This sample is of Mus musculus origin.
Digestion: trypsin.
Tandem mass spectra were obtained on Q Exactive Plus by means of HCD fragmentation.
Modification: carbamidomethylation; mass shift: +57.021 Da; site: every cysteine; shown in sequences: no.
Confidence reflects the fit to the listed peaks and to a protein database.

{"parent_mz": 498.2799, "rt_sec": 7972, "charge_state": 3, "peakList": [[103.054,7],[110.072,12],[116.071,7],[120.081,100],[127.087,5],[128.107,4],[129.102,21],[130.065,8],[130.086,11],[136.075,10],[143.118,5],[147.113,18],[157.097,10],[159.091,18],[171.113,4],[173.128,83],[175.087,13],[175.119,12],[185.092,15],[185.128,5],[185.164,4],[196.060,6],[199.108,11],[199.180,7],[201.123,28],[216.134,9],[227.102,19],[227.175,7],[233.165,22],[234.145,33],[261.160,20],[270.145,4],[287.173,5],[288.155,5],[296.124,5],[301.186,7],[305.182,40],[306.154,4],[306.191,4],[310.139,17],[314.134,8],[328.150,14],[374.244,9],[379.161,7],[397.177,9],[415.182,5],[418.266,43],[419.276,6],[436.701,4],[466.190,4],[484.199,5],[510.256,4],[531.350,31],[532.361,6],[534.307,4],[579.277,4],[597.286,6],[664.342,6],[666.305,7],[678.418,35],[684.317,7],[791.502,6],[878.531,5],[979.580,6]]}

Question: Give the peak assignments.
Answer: y1 at 147.113, y2 at 234.145, y3 at 305.182, y4 at 418.266, y5 at 531.350, y6 at 678.418, y7 at 791.502, y8 at 878.531, y9 at 979.580, b2 at 201.123, b3 at 288.155, y1-H2O at 129.102, y1-NH3 at 130.086, y2-H2O at 216.134, y3-H2O at 287.173, b3-H2O at 270.145, b6-H2O at 597.286, b7-H2O at 684.317, a2 at 173.128, internal SP-CO at 157.097, internal SP at 185.092, internal IA at 185.128, internal PE-CO at 199.108, internal II-CO at 199.180, internal PE at 227.102, internal II at 227.175, internal LF-CO at 233.165, internal LF at 261.160, internal SPE-H2O at 296.124, internal PET-H2O at 310.139, internal SPE at 314.134, internal PET at 328.150, internal LFI at 374.244, internal SPET at 415.182, immonium F at 120.081

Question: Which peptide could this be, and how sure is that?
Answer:
#1 SLSPETSLFIIASK	0.99